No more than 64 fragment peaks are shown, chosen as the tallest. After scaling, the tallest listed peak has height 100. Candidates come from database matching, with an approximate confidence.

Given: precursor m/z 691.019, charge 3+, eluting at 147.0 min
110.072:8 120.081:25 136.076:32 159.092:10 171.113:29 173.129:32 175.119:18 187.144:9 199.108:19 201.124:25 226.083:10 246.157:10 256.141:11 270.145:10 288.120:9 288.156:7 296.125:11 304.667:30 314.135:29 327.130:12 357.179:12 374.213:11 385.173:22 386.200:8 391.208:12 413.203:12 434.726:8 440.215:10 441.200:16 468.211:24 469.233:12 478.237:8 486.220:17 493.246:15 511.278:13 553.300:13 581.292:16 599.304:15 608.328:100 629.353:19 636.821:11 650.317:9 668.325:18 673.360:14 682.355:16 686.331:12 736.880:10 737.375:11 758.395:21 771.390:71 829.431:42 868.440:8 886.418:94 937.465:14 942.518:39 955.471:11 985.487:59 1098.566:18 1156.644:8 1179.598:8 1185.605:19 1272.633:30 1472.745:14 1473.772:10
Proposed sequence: PTDATISLSSLVDYPHQAR - 0.99
PTMs: none
Elemental formula: C90H143N25O31
Calculated monoisotopic mass: 2070.0382 Da
Explained intensity: 71%
Cleavages seen: 17 of 18
Source protein: Rho GTPase activating protein 45 (ARHGAP45, A0A8V1ABJ6)
Organism: Gallus gallus
Observed mass: 2070.035 Da
Residues the ladder does not order: P1-T2
Assigned peaks: 175.119 y1, 246.157 y2, 374.213 y3, 511.278 y4, 256.141 y4++, 608.328 y5, 304.667 y5++, 771.390 y6, 386.200 y6++, 886.418 y7, 985.487 y8, 493.246 y8++, 1098.566 y9, 1185.605 y10, 1272.633 y11, 636.821 y11++, 1472.745 y13, 736.880 y13++, 199.108 b2, 314.135 b3, 385.173 b4, 486.220 b5, 599.304 b6, 686.331 b7, 296.125 b3-H2O, 468.211 b5-H2O, 581.292 b6-H2O, 668.325 b7-H2O, 868.440 b9-H2O, 955.471 b10-H2O, 171.113 a2, 357.179 a4, 173.129 int(IS-CO), 201.124 int(IS), 270.145 int(SLS-H2O), 288.120 int(TDA), 288.156 int(SLS), 110.072 H immonium, 136.076 Y immonium

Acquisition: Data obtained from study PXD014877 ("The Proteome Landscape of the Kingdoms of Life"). The sample: organism: Gallus gallus; fraction: high-pH fraction 7. The proteins were cleaved with trypsin. The peptide ions were fragmented by HCD; the mass spectrometer was Q Exactive.